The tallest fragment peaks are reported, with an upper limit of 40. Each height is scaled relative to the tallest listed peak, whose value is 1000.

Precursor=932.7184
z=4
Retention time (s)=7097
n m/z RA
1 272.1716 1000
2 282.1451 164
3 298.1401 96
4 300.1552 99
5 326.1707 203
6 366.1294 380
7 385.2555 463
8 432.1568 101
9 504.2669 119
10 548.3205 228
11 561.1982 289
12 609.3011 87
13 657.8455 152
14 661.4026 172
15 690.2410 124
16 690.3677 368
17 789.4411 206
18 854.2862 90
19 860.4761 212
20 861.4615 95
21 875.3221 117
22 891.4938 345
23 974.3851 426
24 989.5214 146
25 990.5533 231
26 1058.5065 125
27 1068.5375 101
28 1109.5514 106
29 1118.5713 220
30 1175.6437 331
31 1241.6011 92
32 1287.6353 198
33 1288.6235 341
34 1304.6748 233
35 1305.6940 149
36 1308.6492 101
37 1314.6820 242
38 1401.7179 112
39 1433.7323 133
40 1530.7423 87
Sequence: EVAPEVTTQAEEVKTEQAKEESPVEEAVSVVEEK (90%)
Chemical formula: C158H259N39O64; Matched intensity: 30%; Cleavages seen: 11 of 33; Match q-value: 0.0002
Peaks accounted for: 504.2669 (y4) | 690.3677 (y6 +SV) | 789.4411 (y7 +V) | 860.4761 (y8 +A) | 989.5214 (y9 +E) | 1118.5713 (y10 +E) | 1314.6820 (y12 +PV) | 657.8455 (y12 2+) | 1401.7179 (y13 +S) | 1530.7423 (y14 +E) | 1058.5065 (y19 2+) | 300.1552 (b3 +EVA) | 282.1451 (b3-H2O) | 298.1401 (internal APE) | 326.1707 (internal PEV)

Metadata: The sample was obtained from Arabidopsis thaliana. Digestion protease: trypsin. The data come from Q Exactive Plus.